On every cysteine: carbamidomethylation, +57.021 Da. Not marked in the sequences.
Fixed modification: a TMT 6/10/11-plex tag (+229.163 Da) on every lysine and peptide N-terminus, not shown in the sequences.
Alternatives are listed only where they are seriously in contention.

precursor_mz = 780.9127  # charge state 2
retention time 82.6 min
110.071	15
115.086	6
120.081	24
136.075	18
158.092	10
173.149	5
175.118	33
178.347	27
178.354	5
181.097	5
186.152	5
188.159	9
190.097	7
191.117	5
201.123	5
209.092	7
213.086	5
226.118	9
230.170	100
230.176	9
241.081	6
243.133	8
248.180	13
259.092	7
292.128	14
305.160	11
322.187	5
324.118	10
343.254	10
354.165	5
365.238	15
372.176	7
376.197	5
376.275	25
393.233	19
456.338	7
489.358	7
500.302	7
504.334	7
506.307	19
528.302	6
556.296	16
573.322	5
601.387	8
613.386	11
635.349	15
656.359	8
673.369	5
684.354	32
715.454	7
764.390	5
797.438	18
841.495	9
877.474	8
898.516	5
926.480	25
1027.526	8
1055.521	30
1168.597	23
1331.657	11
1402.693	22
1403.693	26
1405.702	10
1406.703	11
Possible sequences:
1. YYQLEELAFR (near certain, 99%)
Mods: only the fixed ones
Precursor mass error: -5.0 ppm
Cleavages seen: 9 of 9
Order taken from the database: none
What each peak is: 120.081 [Imm-F], 136.075 [Imm-Y], 158.092 [y1-NH3], 175.118 [y1], 230.170 [cleaved tag], 241.081 [int. EE-H2O], 243.133 [int. LE], 259.092 [int. EE], 292.128 [int. YQ], 305.160 [y2-NH3], 322.187 [y2], 354.165 [int. LEE-H2O], 365.238 [a1], 372.176 [int. LEE], 376.197 [y3-NH3], 393.233 [b1], 506.307 [y4], 528.302 [a2], 556.296 [b2], 635.349 [y5], 656.359 [a3], 684.354 [b3], 764.390 [y6], 797.438 [b4], 877.474 [y7], 926.480 [b5], 1027.526 [a6], 1055.521 [b6], 1168.597 [b7]

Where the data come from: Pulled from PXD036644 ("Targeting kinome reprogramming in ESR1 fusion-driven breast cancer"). Species in the dataset: Homo sapiens and Mus musculus. Recorded for this sample: material: patient-derived xenograft tumor; clinical group: ER-positive breast cancer; fraction: 04. Enzyme: trypsin. The instrument in this experiment was LTQ Orbitrap; ions were fragmented by HCD.